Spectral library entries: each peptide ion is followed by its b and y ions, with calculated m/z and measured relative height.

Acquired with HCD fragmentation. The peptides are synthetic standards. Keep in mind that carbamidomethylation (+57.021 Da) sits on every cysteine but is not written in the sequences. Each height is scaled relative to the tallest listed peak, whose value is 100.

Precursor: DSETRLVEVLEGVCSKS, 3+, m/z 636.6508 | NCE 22
106.050 12 y1
203.066 3 b2
234.145 4 y2
241.107 1 y4²⁺
290.642 1 y5²⁺
319.152 1 y6²⁺
321.177 6 y3
332.109 1 b3
351.674 2 b6²⁺
383.674 7 y7²⁺
401.209 6 b7²⁺
440.216 15 y8²⁺
465.730 24 b8²⁺
481.208 13 y4
489.750 5 y9²⁺
515.264 65 b9²⁺
554.271 2 y10²⁺
571.806 40 b10²⁺
580.276 11 y5
589.258 2 b5
636.328 100 b11²⁺
637.297 59 y6
664.838 14 b12²⁺
702.342 4 b6
714.372 7 b13²⁺
738.398 1 y13²⁺
766.340 50 y7
788.922 3 y14²⁺
794.388 3 b14²⁺
801.410 11 b7
837.904 3 b15²⁺
853.443 4 y15²⁺
879.424 12 y8
901.951 4 b16²⁺
930.453 24 b8
978.492 2 y9
1029.521 34 b9
1107.535 3 y10
1142.605 8 b10
1271.648 2 b11
1328.669 1 b12

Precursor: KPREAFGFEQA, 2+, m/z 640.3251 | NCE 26
218.114 24 y2
226.155 3 b2
347.156 6 y3
467.251 12 b8²⁺
511.299 3 b4
531.772 48 b9²⁺
576.278 5 y10²⁺
595.801 100 b10²⁺
698.314 3 y6
729.404 14 b6
786.426 11 b7
933.494 31 b8
1054.495 3 y9
1062.537 70 b9
1151.548 13 y10

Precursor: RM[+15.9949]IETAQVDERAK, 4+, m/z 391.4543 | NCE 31
147.113 28 y1
152.576 8 b2²⁺
218.150 7 y2
252.150 35 y4²⁺
273.639 6 b4²⁺
304.144 79 b2
309.664 16 y5²⁺
324.163 5 b5²⁺
359.198 25 y6²⁺
374.251 15 y3
417.228 100 b3
423.227 17 y7²⁺
458.746 26 y8²⁺
503.294 60 y4
509.270 31 y9²⁺
546.270 24 b4
618.321 91 y5
647.318 11 b5
717.389 63 y6
845.448 22 y7
916.485 6 y8

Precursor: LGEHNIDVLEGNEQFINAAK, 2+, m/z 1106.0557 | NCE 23
289.187 22 y3
403.230 47 y4
437.214 31 b4
551.257 55 b5
664.341 87 b6
779.368 60 b7
878.437 97 b8
956.482 71 y17²⁺
991.521 54 b9
997.484 48 b18²⁺
1033.003 40 b19²⁺
1091.548 100 y10
1120.563 60 b10
1220.591 71 y11
1333.675 80 y12
1432.743 55 y13
1547.770 57 y14
1548.729 36 b14